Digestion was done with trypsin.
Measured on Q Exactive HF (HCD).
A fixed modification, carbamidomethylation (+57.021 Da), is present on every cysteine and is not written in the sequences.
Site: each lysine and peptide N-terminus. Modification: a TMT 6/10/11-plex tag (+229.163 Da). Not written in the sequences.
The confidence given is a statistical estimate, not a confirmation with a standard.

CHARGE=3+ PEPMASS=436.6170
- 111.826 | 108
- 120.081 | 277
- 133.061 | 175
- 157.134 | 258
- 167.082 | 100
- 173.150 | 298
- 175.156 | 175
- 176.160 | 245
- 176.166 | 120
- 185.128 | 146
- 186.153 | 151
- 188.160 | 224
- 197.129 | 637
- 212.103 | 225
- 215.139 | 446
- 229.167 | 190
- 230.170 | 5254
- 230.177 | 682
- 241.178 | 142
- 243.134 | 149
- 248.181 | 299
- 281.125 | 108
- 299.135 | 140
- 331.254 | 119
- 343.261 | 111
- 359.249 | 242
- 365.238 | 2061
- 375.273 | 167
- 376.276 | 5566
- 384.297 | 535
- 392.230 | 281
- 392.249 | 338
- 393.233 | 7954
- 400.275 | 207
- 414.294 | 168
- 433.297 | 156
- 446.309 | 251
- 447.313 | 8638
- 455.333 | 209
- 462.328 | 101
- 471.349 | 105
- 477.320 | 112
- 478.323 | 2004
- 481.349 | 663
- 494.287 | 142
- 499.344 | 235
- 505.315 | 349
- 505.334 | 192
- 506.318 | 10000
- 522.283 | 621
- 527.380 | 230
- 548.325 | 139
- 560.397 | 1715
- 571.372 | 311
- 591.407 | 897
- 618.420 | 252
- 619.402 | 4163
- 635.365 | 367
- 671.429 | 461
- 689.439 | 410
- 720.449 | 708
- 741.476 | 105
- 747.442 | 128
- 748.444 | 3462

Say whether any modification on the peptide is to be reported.
Negative.

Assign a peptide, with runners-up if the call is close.
YLIEIAK (high)

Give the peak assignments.
157.134  internal IA-CO
185.128  internal IA
215.139  internal IE-CO
230.170  whole tag
243.134  internal IE
359.249  y1-NH3
365.238  a1
376.276  y1
393.233  b1
447.313  y2
478.323  a2
506.318  b2
560.397  y3
591.407  a3
619.402  b3
671.429  y4-H2O
689.439  y4
720.449  a4
748.444  b4

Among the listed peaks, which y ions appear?
y1, y2, y3 and y4.